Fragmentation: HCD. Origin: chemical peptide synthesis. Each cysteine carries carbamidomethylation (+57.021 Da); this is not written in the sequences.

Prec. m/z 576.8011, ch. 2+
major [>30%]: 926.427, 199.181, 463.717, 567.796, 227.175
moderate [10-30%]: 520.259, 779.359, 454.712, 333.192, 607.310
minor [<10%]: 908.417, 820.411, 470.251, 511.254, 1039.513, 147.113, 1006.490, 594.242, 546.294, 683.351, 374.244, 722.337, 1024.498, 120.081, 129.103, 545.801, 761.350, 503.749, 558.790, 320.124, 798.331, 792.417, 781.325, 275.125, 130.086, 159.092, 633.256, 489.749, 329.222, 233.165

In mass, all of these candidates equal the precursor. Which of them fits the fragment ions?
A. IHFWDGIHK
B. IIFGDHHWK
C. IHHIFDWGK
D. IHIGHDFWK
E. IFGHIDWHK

IIFGDHHWK, option B. A count of matched b and y ions gives 5 for A, 17 for B, 5 for C, 7 for D and 7 for E.

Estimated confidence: 99%
Fragment assignments: 147.113 y_1+ | 333.192 y_2+ | 470.251 y_3+ | 607.310 y_4+ | 722.337 y_5+ | 779.359 y_6+ | 926.427 y_7+ | 463.717 y_7++ | 1039.513 y_8+ | 520.259 y_8++ | 227.175 b_2+ | 374.244 b_3+ | 546.294 b_5+ | 683.351 b_6+ | 820.411 b_7+ | 1006.490 b_8+ | 503.749 b_8++ | 129.103 y_1-H2O+ | 130.086 y_1-NH3+ | 761.350 y_6-H2O+ | 908.417 y_7-H2O+ | 454.712 y_7-H2O++ | 511.254 y_8-H2O++ | 199.181 a_2+ | 792.417 a_7+ | 567.796 precursor-H2O++ | 275.125 internal-HH | 320.124 internal-FGD | 120.081 imm. F | 159.092 imm. W